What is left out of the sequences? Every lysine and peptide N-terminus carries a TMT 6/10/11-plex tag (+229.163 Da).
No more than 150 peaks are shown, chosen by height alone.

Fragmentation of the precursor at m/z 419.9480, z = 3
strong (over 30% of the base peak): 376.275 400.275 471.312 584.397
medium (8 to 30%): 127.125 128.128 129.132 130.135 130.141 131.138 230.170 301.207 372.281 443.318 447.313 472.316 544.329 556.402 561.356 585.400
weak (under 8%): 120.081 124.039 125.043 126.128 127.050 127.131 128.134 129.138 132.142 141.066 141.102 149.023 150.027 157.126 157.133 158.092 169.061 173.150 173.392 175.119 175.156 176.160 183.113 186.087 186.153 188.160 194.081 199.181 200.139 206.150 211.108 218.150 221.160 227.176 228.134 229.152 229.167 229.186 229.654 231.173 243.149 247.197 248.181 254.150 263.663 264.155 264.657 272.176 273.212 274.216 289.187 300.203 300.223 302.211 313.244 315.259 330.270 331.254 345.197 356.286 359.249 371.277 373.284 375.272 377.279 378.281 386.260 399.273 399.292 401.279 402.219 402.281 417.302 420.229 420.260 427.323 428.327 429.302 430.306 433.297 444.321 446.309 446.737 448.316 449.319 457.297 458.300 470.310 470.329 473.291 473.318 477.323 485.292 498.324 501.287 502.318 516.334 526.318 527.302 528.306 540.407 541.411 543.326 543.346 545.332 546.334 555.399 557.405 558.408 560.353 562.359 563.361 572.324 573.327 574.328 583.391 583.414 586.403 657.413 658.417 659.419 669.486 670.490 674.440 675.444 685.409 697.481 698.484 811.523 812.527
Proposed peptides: {"AVALLNAK": 0.99}
PTMs: only the fixed ones
Formula: C52[13C]8H106N12[15N]2O14
Precursor mass error: -0.0 ppm
Backbone bonds with an ion: 7 of 7
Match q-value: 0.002
From protein: IP17216p (RpL23a, A1A6X4)
Stretches of unproven order: none
Fragment matches: 126.128 (reporter) | 127.125 (reporter) | 127.131 (reporter) | 128.128 (reporter) | 128.134 (reporter) | 129.132 (reporter) | 129.138 (reporter) | 130.135 (reporter) | 130.141 (reporter) | 131.138 (reporter) | 132.142 (reporter isotope) | 158.092 (internal NA-CO) | 186.087 (internal NA) | 199.181 (internal LL-CO) | 200.139 (internal LN-CO) | 227.176 (internal LL) | 228.134 (internal LN) | 230.170 (intact tag) | 231.173 (intact tag isotope) | 273.212 (a1) | 274.216 (a1 isotope) | 301.207 (b1) | 302.211 (b1 isotope) | 359.249 (y1-NH3) | 372.281 (a2) | 373.284 (a2 isotope) | 376.275 (y1) | 377.279 (y1 isotope) | 378.281 (y1 2nd isotope) | 400.275 (b2) | 401.279 (b2 isotope) | 402.281 (b2 2nd isotope) | 429.302 (y2-H2O) | 430.306 (y2-H2O isotope) | 443.318 (a3) | 444.321 (a3 isotope) | 447.313 (y2) | 448.316 (y2 isotope) | 449.319 (y2 2nd isotope) | 471.312 (b3) | 472.316 (b3 isotope) | 473.318 (b3 2nd isotope) | 543.346 (y3-H2O) | 544.329 (y3-NH3) | 545.332 (y3-NH3 isotope) | 546.334 (y3-NH3 2nd isotope) | 556.402 (a4) | 557.405 (a4 isotope) | 558.408 (a4 2nd isotope) | 561.356 (y3) | 562.359 (y3 isotope) | 563.361 (y3 2nd isotope) | 584.397 (b4) | 585.400 (b4 isotope) | 586.403 (b4 2nd isotope) | 657.413 (y4-NH3) | 658.417 (y4-NH3 isotope) | 659.419 (y4-NH3 2nd isotope) | 669.486 (a5) | 670.490 (a5 isotope) | 674.440 (y4) | 675.444 (y4 isotope) | 697.481 (b5) | 698.484 (b5 isotope) | 811.523 (b6) | 812.527 (b6 isotope)

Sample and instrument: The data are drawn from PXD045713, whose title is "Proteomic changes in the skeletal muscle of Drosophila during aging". In terms of species, the sample is from Drosophila melanogaster. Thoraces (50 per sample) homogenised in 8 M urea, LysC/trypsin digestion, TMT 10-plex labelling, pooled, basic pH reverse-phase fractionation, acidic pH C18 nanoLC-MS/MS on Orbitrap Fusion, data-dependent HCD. Sample conditions: run type: fraction series; strain: w1118; material: thorax (skeletal muscle), male; mixed conditions: age 1 week and 8 weeks; fraction: 14. Protein digestion was performed with trypsin. The fragmentation method was HCD, and the measurements were made on Orbitrap Fusion.